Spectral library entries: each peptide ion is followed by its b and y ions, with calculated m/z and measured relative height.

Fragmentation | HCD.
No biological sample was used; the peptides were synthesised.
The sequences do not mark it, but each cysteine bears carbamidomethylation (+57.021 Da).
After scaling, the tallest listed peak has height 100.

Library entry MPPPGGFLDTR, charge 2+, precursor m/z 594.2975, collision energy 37
175.119 , 10 [y1]
229.101 , 8 [b2]
276.167 , 100 [y2]
326.153 , 23 [b3]
431.725 , 27 [y8²⁺]
480.251 , 36 [y9²⁺]
504.278 , 2 [y4]
528.777 , 7 [y10²⁺]
708.367 , 7 [y6]
765.389 , 21 [y7]
862.442 , 61 [y8]
959.495 , 80 [y9]
1056.547 , 6 [y10]

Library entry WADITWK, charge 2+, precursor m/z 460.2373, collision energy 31
147.113 , 34 [y1]
258.124 , 15 [b2]
274.166 , 1 [y4²⁺]
333.192 , 64 [y2]
373.151 , 7 [b3]
434.240 , 49 [y3]
486.235 , 1 [b4]
547.324 , 33 [y4]
587.282 , 3 [b5]
662.351 , 65 [y5]
733.388 , 100 [y6]

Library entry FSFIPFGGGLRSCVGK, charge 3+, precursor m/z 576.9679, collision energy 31
147.113 , 2 [y1]
204.134 , 3 [y2]
235.108 , 8 [b2]
303.203 , 1 [y3]
382.176 , 6 [b3]
463.233 , 1 [y4]
495.260 , 1 [b4]
495.761 , 4 [y10²⁺]
550.265 , 1 [y5]
569.295 , 8 [y11²⁺]
617.822 , 100 [y12²⁺]
674.364 , 8 [y13²⁺]
706.366 , 1 [y6]
739.381 , 1 [b6]
747.898 , 4 [y14²⁺]
791.414 , 3 [y15²⁺]
796.403 , 1 [b7]
819.451 , 1 [y7]
876.472 , 1 [y8]
933.493 , 1 [y9]
990.515 , 9 [y10]
1137.583 , 4 [y11]
1234.636 , 5 [y12]

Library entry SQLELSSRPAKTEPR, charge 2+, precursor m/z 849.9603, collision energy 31
175.119 , 9 [y1]
216.098 , 11 [b2]
272.172 , 100 [y2]
329.182 , 4 [b3]
401.214 , 1 [y3]
458.225 , 3 [b4]
477.778 , 2 [y8²⁺]
502.262 , 1 [y4]
564.810 , 1 [y10²⁺]
621.352 , 13 [y11²⁺]
630.357 , 1 [y5]
742.415 , 1 [y13²⁺]
798.447 , 14 [y7]
901.474 , 7 [b8]
1069.564 , 1 [b10]
1197.659 , 2 [b11]
1427.749 , 45 [b13]
1524.802 , 1 [b14]

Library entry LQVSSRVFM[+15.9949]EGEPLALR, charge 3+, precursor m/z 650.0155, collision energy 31
175.119 , 9 [y1]
242.150 , 60 [b2]
285.192 , 9 [y5²⁺]
288.203 , 2 [y2]
341.218 , 8 [b3]
359.240 , 3 [y3]
472.324 , 3 [y4]
516.263 , 3 [y9²⁺]
569.377 , 32 [y5]
625.814 , 2 [b11²⁺]
698.420 , 2 [y6]
755.441 , 7 [y7]
760.898 , 7 [y13²⁺]
795.403 , 5 [b14²⁺]
804.414 , 47 [y14²⁺]
853.948 , 100 [y15²⁺]
884.484 , 4 [y8]
917.978 , 9 [y16²⁺]
1379.662 , 2 [b12]

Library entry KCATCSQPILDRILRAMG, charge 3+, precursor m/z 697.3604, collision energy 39
207.080 , 6 [y2]
231.112 , 5 [b4²⁺]
278.117 , 7 [y3]
289.133 , 17 [b2]
408.747 , 38 [y7²⁺]
434.218 , 9 [y4]
547.302 , 7 [y5]
627.871 , 32 [y11²⁺]
660.386 , 9 [y6]
691.900 , 9 [y12²⁺]
735.417 , 24 [y13²⁺]
815.432 , 29 [y14²⁺]
816.487 , 20 [y7]
865.956 , 39 [y15²⁺]
901.474 , 74 [y16²⁺]
981.490 , 100 [y17²⁺]

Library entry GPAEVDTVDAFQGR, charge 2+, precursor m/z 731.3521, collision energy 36
155.081 , 67 [b2]
175.119 , 12 [y1]
226.119 , 51 [b3]
232.140 , 10 [y2]
355.161 , 33 [b4]
360.199 , 9 [y3]
454.230 , 5 [b5]
507.267 , 12 [y4]
578.305 , 88 [y5]
693.331 , 36 [y6]
792.400 , 22 [y7]
893.448 , 61 [y8]
1008.474 , 100 [y9]
1107.543 , 61 [y10]
1236.585 , 25 [y11]
1307.623 , 24 [y12]

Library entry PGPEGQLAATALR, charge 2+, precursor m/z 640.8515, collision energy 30
155.081 , 21 [b2]
175.119 , 16 [y1]
252.134 , 3 [b3]
288.203 , 3 [y2]
359.240 , 5 [y3]
381.177 , 23 [b4]
438.198 , 4 [b5]
460.288 , 9 [y4]
515.288 , 3 [y10²⁺]
531.325 , 22 [y5]
563.814 , 100 [y11²⁺]
566.257 , 8 [b6]
592.325 , 36 [y12²⁺]
602.362 , 42 [y6]
679.341 , 11 [b7]
715.446 , 34 [y7]
750.378 , 8 [b8]
821.415 , 4 [b9]
843.505 , 13 [y8]
900.526 , 53 [y9]
993.500 , 3 [b11]
1029.569 , 13 [y10]
1126.621 , 9 [y11]
1183.643 , 22 [y12]